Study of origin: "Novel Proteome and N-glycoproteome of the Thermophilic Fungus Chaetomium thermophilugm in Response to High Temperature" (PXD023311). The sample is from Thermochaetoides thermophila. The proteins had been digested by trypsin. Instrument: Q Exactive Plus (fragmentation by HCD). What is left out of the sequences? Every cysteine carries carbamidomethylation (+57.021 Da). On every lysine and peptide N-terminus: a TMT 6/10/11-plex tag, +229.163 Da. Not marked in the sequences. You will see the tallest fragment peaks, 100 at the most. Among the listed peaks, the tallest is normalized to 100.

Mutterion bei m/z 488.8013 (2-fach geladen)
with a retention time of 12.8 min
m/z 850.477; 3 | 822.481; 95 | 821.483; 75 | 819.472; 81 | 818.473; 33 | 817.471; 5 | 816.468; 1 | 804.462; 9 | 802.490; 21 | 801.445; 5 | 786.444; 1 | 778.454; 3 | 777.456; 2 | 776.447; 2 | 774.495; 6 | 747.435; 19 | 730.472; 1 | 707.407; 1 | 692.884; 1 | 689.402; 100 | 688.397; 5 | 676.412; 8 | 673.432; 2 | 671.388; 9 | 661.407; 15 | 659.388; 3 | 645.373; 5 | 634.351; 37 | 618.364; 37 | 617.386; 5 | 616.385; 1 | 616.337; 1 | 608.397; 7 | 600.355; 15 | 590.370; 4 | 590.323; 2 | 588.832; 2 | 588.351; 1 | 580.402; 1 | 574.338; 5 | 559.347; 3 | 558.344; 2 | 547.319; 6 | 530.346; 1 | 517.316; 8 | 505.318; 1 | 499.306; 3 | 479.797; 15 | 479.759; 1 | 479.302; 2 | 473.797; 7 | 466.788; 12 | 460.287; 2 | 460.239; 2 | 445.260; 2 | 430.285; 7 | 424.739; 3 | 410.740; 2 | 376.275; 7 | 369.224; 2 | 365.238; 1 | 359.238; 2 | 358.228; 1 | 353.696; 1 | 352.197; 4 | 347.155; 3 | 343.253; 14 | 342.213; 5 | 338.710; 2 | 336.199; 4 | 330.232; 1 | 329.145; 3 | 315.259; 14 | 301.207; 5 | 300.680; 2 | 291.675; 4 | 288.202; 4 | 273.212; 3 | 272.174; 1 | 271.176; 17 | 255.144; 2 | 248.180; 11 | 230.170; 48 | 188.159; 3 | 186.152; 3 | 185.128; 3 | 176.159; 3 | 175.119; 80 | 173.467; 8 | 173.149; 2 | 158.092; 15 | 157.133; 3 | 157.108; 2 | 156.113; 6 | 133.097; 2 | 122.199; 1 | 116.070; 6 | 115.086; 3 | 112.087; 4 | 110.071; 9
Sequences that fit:
- ISSTAIR	confident, 99%
Theoretical neutral mass: 975.5916 Da
Explained intensity: 49%
Cleavages seen: 6 of 6
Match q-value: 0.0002
Source protein: Pantetheine-phosphate adenylyltransferase-like protein (CTHT_0047770, G0SAU0)
Position in protein: 396-402
Order not fixed by the main ion series: none
What each peak is:
imm(R-NH3) 112.087
y1-H2O 157.108
int(AI-CO) 157.133
y1-NH3 158.092
y1 175.119
int(AI) 185.128
cleaved tag 230.170
y2-NH3 271.176
y2 288.202
a1 315.259
y3-NH3 342.213
b1 343.253
int(SSTA) 347.155
y3 359.238
b2 430.285
y4 460.287
prec-H2O^2 479.797
b3-H2O 499.306
b3 517.316
y5 547.319
a4 590.370
b4-H2O 600.355
y6-H2O 616.337
b4 618.364
y6 634.351
a5 661.407
b5-H2O 671.388
b5 689.402
a6 774.495
b6 802.490